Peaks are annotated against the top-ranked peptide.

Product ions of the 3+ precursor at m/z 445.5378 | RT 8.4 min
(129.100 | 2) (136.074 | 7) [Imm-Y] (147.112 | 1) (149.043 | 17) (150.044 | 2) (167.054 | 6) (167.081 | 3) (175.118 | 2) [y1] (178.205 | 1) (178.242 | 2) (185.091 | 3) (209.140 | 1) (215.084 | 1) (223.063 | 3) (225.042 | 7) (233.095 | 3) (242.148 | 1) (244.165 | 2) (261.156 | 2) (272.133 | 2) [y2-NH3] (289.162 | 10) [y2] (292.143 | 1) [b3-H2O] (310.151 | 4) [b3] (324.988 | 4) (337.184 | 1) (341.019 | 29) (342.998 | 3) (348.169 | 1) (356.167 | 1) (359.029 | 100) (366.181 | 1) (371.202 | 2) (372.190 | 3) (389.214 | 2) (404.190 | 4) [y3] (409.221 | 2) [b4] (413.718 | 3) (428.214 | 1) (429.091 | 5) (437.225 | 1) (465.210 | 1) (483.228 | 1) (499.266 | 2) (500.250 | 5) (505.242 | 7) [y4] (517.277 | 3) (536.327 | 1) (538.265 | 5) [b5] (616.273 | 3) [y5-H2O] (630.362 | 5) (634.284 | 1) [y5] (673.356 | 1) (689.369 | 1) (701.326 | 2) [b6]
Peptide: TAHVEYETDNR - almost certain, 99%
Mods: none | Elemental formula: C55H83N17O22 | Mass error: +1.3 ppm | Specificity: one end was not made by the enzyme | Order not shown by the fragments: T1-H3

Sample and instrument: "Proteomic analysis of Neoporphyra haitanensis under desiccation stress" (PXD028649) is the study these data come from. The sample was sourced from Pyropia haitanensis. Freeze-dried thalli lysed in SDT buffer, acetone-precipitated, trypsin-digested, desalted; peptides fractionated and analysed by nano-LC (Easy-nLC 1200, PepMap C18) MS/MS on an Orbitrap Fusion Lumos; label-free quantification. Experimental condition: material: thalli; treatment: desiccation to 5% relative water content. The peptides come from proteins digested with trypsin. Instrument: Orbitrap Fusion Lumos (fragmentation by HCD).